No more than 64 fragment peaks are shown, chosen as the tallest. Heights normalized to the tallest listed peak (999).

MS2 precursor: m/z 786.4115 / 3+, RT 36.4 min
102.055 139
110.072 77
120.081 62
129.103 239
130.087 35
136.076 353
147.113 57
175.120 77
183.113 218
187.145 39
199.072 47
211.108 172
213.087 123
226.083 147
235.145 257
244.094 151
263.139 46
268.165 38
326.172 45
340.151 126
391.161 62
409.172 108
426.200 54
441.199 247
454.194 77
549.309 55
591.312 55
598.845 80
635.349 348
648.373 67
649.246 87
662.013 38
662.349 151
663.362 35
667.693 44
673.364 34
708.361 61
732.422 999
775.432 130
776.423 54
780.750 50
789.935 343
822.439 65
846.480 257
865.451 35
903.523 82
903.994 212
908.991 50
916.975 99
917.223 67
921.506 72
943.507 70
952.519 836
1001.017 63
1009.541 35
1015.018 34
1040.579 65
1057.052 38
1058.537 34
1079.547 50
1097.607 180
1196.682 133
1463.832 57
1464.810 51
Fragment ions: 102.055 [Imm-E] | 110.072 [Imm-H] | 175.120 [y1] | 183.113 [a2] | 211.108 [b2] | 213.087 [int. PD] | 226.083 [int. EN-H2O] | 244.094 [int. EN] | 268.165 [int. PAV] | 326.172 [int. PDL] | 340.151 [b3] | 426.200 [a4] | 441.199 [int. PDLD] | 454.194 [b4] | 549.309 [y10^2+] | 591.312 [y5] | 598.845 [y11^2+] | 648.373 [y12^2+] | 649.246 [b6-NH3] | 662.349 [y6] | 673.364 [y19^3+] | 732.422 [y14^2+] | 775.432 [y7] | 789.935 [y15^2+] | 846.480 [y16^2+] | 903.523 [y8] | 903.994 [y17^2+] | 943.507 [y18-H2O^2+] | 952.519 [y18^2+] | 1009.541 [y19^2+] | 1040.579 [y9] | 1097.607 [y10] | 1196.682 [y11] | 1463.832 [y14]
Possible peptides:
  (pyro)-QVENPDLDPAVVGHKIASSLER, secure
Theoretical neutral mass: 2356.2023 Da
Precursor mass error: +4.4 ppm
Share of listed intensity explained: 68%
Backbone bonds with an ion: 16 of 21
Taxon: Methanococcus maripaludis

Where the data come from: The study covers Nitratidesulfovibrio vulgaris str. Hildenborough and Methanococcus maripaludis S2. Sample conditions: treatment: monoculture; material: whole cells; medium: CCMA medium, anaerobic, 37 °C; time: stationary phase. Proteins were subjected to digestion with trypsin. Acquisition: HCD on Orbitrap Exploris 480.